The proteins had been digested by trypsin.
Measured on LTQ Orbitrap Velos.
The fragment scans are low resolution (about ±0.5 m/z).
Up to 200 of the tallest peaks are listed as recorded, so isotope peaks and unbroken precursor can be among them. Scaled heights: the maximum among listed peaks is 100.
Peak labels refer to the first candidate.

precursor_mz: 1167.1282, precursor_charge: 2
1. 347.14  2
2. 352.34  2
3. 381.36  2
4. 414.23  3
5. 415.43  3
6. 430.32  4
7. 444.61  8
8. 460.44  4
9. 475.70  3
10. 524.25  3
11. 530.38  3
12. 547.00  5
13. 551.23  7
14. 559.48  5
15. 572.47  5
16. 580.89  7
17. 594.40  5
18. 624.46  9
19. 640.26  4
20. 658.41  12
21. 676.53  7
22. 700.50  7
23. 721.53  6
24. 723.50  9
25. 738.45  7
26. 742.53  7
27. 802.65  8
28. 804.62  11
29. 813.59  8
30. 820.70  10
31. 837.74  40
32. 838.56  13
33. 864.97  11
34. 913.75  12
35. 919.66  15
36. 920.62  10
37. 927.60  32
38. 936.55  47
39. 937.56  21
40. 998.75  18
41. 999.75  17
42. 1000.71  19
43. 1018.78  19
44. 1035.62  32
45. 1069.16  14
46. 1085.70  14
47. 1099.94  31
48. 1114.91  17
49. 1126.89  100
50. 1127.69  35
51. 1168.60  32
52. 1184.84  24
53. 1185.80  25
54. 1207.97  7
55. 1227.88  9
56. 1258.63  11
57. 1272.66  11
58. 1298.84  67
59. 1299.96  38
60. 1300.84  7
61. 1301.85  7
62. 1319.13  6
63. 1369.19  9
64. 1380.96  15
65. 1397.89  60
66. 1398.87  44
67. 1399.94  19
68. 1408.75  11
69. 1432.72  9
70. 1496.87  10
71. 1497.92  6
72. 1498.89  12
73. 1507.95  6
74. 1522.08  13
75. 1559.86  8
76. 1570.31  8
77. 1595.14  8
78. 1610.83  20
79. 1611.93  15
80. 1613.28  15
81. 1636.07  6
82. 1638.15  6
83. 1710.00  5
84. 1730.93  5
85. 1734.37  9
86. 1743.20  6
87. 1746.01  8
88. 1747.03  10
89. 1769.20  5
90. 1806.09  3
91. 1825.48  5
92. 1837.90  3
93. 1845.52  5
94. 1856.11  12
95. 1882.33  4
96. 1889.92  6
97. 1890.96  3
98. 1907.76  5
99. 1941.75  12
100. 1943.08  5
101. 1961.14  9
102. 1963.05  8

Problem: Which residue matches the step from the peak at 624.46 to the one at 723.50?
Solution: The two peaks differ by 99.04; this matches valine (V), residue mass 99.07.

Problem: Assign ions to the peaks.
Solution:
m/z 572.47: y5
m/z 700.50: y6
m/z 813.59: y7
m/z 927.60: y8
m/z 998.75: y9
m/z 1127.69: y10
m/z 1184.84: y11
m/z 1298.84: y12
m/z 1397.89: y13
m/z 1496.87: y14
m/z 1610.83: y15
m/z 1710.00: y16
m/z 624.46: b5
m/z 723.50: b6
m/z 936.55: b8
m/z 1035.62: b9
m/z 1889.92: b17
m/z 1961.14: b18
m/z 919.66: b8-17
m/z 1943.08: b18-18
m/z 920.62: b8-17+i
m/z 937.56: b8+i
m/z 1299.96: y12+i
m/z 1398.87: y13+i
m/z 1497.92: y14+i
m/z 1611.93: y15+i
m/z 1890.96: b17+i

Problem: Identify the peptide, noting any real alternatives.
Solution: VVYDFVNVVNGEANLQQALIK (0.99)

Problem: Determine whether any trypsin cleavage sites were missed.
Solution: No site was missed.